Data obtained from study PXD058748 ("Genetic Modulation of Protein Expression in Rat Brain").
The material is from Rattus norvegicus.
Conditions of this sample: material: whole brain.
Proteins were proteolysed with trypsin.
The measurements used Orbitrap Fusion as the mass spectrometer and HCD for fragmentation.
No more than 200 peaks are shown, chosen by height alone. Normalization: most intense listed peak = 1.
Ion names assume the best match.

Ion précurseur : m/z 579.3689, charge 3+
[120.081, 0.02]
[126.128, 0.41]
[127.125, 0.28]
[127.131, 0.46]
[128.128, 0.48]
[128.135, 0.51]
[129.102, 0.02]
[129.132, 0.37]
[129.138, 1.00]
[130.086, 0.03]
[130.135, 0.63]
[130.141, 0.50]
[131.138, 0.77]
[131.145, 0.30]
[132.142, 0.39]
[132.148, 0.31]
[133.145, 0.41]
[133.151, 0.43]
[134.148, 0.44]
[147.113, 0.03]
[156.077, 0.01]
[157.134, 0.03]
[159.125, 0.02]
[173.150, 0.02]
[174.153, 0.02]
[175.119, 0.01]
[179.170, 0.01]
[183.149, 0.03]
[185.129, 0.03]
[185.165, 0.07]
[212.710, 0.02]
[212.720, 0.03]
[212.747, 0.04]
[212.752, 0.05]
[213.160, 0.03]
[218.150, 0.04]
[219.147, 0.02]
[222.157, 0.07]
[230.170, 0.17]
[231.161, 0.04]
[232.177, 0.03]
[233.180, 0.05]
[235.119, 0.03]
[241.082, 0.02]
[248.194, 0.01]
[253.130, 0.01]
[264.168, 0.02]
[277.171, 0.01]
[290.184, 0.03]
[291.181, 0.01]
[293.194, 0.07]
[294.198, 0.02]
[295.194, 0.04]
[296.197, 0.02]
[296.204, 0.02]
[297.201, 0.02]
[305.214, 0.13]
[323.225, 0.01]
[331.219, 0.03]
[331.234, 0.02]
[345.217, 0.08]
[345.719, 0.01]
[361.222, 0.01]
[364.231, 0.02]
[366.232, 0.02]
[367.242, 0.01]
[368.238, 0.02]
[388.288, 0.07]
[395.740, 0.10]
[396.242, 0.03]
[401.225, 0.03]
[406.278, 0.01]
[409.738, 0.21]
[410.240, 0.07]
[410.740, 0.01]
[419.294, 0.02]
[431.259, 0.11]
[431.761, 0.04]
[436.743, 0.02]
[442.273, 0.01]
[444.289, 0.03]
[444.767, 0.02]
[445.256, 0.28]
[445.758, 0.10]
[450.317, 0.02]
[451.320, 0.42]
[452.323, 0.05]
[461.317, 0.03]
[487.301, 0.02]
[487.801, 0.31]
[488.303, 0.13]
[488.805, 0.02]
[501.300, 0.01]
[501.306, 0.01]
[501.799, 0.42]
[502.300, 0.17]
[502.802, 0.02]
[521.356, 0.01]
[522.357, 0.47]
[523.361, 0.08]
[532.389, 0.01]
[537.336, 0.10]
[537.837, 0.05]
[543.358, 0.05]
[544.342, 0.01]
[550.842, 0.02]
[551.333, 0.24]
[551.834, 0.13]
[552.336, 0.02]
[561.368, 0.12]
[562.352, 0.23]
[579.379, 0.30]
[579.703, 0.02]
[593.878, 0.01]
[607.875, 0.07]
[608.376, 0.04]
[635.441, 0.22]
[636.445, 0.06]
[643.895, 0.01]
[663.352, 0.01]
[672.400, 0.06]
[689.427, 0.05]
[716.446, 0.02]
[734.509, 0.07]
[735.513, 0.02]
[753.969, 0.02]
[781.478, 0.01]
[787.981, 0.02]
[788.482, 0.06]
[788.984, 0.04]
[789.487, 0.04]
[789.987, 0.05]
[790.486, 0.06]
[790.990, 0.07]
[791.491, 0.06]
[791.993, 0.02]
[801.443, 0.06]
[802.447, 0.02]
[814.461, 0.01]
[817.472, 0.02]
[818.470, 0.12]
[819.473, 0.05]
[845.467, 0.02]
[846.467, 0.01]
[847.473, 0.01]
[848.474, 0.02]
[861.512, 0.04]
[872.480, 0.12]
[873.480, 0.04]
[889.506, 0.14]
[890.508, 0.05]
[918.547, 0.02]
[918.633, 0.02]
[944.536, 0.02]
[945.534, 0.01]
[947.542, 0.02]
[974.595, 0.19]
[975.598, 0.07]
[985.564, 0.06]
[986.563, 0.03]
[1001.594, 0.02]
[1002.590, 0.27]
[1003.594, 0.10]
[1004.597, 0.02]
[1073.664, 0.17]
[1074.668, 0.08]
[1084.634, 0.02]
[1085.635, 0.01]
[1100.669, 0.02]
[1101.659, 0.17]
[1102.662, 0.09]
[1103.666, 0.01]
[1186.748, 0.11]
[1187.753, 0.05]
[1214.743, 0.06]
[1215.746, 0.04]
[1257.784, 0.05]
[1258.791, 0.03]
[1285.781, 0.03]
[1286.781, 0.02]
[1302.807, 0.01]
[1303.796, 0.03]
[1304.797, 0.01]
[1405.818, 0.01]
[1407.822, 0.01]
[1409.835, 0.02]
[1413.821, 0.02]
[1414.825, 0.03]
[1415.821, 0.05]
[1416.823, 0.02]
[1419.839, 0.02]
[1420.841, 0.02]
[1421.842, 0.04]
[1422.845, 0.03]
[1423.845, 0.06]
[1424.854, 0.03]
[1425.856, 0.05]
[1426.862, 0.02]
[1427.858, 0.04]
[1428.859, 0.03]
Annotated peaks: y1 451.320; y2 522.357; y3 635.441; y4 734.509; y6 918.633; b1 461.317; b1^2 231.161; b3 689.427; b3^2 345.217; b4 818.470; b4^2 409.738; b5 889.506; b5^2 445.256; b6 1002.590; b6^2 501.799; b7 1101.659; b7^2 551.333; b8 1214.743; b8^2 607.875; b9 1285.781; y9-18 1257.784; b2-17 543.358; b3-17 672.400; b4-17 801.443; b4-17^2 401.225; b5-17 872.480; b5-17^2 436.743; b6-17 985.564; b7-17 1084.634; a2 532.389; a5 861.512; a6 974.595; a7 1073.664; a8 1186.748; internal AL-28 157.134; internal AL 185.129; internal LV-28 185.165; internal LV 213.160; tag ion 305.214; tag reporter 126.128; tag reporter 127.125; tag reporter 127.131; tag reporter 128.128; tag reporter 128.135; tag reporter 129.132; tag reporter 129.138; tag reporter 130.135; tag reporter 130.141; tag reporter 131.138; tag reporter 131.145; tag reporter 132.142; tag reporter 132.148; tag reporter 133.145; tag reporter 133.151; tag reporter 134.148; b3^2 isotope 345.719; b4^2 isotope 410.240; b4^2 2nd isotope 410.740; b5^2 isotope 445.758; y1 isotope 452.323; b6^2 isotope 502.300; b6^2 2nd isotope 502.802; y2 isotope 523.361; b7^2 isotope 551.834; b7^2 2nd isotope 552.336; b8^2 isotope 608.376; y3 isotope 636.445; y4 isotope 735.513; b4-17 isotope 802.447; b4 isotope 819.473; b5-17 isotope 873.480; b5 isotope 890.508; a6 isotope 975.598; b6-17 isotope 986.563; b6 isotope 1003.594; b6 2nd isotope 1004.597; a7 isotope 1074.668; b7-17 isotope 1085.635; b7 isotope 1102.662; b7 2nd isotope 1103.666; a8 isotope 1187.753; b8 isotope 1215.746; y9-18 isotope 1258.791; b9 isotope 1286.781
Assignment: (+304.21)-RVEEALVLAK(+304.21)
Estimated probability: 0.99
Formula: C66[13C]14H140N16[15N]4O21; Calculated monoisotopic mass: 1735.0853 Da; Explained intensity: 76%; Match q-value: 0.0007; Source protein: Transforming growth factor, beta receptor associated protein 1 (Tgfbrap1, A0A0G2JV19); Location: 387-396; Measured neutral mass: 1735.085 Da; Order not fixed by the main ion series: V2-E3